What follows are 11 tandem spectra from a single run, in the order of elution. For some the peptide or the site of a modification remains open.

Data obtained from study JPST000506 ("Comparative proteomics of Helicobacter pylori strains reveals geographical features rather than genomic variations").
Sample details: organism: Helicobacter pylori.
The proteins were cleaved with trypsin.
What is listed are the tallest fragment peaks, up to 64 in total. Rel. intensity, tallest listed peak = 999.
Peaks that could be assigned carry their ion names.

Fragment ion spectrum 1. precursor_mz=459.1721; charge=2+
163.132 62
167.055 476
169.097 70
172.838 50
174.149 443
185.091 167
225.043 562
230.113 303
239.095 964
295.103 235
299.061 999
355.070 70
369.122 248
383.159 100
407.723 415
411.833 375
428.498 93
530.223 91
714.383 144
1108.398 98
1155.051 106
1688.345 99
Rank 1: unassigned

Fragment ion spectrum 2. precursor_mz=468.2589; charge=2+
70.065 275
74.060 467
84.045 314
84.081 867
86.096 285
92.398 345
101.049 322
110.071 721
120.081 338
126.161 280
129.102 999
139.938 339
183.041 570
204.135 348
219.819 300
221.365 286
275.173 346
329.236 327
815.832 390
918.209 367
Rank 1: not identified

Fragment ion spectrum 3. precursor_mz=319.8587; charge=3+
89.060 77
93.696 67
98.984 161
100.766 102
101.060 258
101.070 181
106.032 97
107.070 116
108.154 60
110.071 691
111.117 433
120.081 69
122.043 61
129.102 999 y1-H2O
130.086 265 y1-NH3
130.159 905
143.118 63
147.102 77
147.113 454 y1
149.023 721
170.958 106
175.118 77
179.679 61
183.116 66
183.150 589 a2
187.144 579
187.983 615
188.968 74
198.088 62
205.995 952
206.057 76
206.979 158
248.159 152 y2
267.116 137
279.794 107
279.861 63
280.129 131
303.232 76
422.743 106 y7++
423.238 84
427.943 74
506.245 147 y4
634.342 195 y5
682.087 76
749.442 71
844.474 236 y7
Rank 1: IPLKEETK (0.90)

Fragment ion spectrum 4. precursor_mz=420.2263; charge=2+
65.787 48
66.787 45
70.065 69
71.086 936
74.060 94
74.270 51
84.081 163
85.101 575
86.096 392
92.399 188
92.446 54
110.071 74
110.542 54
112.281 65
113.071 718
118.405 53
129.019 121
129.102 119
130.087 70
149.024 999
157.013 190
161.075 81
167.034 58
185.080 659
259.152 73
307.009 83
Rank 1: no confident match

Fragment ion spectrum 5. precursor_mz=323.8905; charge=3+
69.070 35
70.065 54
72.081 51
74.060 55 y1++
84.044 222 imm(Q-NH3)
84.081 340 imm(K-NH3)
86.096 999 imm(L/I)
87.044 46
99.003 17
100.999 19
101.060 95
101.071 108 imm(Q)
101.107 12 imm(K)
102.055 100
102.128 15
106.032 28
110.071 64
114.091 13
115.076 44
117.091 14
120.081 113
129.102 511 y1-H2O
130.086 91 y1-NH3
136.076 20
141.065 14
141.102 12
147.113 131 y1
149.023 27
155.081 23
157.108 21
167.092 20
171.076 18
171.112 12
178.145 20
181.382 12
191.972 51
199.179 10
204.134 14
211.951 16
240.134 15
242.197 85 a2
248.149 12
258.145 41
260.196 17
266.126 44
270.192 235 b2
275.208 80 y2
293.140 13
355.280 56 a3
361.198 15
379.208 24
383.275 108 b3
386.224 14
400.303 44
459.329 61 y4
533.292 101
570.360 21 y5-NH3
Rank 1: RLIQAIKK (0.75)

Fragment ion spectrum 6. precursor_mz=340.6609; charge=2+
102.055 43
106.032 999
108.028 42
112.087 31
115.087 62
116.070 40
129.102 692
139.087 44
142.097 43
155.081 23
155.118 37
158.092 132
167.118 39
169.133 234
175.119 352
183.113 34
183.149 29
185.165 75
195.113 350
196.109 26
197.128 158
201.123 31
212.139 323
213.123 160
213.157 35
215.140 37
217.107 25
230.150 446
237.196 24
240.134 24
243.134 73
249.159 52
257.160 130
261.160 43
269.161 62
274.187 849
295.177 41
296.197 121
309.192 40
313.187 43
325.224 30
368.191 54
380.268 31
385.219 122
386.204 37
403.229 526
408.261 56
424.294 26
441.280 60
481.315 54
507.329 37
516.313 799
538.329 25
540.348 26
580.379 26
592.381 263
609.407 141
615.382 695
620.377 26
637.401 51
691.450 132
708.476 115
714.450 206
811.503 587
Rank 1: no confident match

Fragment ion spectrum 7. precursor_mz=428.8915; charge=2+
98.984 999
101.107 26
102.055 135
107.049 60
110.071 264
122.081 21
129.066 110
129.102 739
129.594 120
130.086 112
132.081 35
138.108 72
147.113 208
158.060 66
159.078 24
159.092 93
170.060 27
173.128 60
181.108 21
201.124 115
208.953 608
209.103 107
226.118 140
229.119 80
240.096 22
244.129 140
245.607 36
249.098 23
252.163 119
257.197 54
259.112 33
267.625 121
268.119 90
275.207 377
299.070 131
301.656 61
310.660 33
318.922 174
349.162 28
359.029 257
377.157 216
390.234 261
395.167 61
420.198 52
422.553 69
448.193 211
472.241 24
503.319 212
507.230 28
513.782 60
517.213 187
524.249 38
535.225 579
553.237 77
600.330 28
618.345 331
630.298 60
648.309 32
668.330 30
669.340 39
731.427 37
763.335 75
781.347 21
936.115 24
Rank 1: no peptide assigned

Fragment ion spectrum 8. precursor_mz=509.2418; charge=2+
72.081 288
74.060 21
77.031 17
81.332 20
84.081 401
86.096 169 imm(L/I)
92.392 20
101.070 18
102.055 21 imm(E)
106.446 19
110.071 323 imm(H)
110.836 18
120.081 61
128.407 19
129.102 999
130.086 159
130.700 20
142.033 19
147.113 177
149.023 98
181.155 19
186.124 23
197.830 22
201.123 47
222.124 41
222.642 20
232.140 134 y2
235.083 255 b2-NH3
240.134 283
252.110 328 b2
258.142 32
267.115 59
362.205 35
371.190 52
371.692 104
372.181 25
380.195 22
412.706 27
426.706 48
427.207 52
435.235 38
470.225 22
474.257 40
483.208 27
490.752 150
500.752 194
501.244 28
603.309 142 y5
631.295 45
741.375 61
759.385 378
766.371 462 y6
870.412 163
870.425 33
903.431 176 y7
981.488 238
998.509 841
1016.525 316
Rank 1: NHYELEGR (0.65)

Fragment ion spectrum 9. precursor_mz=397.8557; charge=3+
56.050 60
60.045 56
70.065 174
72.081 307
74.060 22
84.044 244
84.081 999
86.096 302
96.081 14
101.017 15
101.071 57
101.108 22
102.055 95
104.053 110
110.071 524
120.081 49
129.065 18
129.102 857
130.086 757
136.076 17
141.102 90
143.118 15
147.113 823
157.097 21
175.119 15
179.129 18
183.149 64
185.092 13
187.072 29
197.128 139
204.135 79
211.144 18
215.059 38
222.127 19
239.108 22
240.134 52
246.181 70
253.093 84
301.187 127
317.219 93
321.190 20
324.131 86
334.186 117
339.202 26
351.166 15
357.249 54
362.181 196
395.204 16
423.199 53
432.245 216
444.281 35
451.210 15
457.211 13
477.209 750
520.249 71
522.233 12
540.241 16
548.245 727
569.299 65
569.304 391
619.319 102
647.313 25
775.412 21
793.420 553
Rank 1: no confident match

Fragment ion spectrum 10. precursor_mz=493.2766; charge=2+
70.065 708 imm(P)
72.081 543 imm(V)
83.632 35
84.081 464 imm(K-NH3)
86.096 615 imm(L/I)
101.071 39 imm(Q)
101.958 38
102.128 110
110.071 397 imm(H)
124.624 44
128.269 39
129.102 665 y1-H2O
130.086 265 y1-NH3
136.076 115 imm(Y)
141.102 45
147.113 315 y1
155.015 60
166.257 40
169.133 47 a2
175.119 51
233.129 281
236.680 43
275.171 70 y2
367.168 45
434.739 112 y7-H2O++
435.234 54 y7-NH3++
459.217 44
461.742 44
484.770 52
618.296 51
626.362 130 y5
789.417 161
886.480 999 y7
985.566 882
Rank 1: VPYTHLQK (0.90)

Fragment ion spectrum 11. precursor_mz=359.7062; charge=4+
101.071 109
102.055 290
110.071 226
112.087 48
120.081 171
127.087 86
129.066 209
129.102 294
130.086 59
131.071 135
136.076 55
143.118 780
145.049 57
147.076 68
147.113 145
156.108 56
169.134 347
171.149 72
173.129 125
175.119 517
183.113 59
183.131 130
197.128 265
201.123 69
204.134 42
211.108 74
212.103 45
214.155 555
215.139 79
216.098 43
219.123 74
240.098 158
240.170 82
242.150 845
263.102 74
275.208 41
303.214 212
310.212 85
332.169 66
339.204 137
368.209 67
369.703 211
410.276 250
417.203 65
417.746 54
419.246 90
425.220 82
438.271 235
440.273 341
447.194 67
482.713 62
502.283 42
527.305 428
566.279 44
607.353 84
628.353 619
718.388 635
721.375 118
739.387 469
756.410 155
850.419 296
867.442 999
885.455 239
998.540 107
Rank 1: no peptide assigned